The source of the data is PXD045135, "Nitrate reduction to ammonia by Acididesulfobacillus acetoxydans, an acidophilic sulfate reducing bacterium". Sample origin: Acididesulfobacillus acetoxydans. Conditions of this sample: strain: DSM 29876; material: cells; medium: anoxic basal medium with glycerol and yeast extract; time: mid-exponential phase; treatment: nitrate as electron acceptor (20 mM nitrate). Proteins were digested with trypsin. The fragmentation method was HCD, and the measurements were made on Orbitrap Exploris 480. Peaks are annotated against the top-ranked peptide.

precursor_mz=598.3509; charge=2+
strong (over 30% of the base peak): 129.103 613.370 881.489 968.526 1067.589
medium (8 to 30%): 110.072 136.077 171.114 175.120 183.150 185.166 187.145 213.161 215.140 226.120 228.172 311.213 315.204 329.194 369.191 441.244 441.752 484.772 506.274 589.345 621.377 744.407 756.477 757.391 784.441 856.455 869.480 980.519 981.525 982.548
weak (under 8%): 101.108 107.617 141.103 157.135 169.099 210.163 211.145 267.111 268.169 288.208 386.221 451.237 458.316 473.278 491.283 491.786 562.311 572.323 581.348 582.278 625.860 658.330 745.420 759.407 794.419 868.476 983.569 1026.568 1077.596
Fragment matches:
- y1, 175.12
- y4, 458.32
- y5, 621.38
- y6, 784.44
- y7, 881.49
- y7²⁺, 441.24
- y8, 968.53
- y8²⁺, 484.77
- y9, 1067.59
- b2, 228.17
- b3, 315.20
- b2-H2O, 210.16
- b2-NH3, 211.15
- a1, 101.11
- precursor-H2O²⁺, 589.35
- Imm-Y, 136.08
Candidates, best first: {"KVSPYYVLAR": "99%"}
Chemical formula: C57H90N14O14
Monoisotopic mass: 1194.6761 Da
Precursor error: +9.3 ppm
Matched intensity: 38%
Bond coverage: 7 of 9
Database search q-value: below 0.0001
Organism: Acididesulfobacillus acetoxydans
Observed mass: 1194.687 Da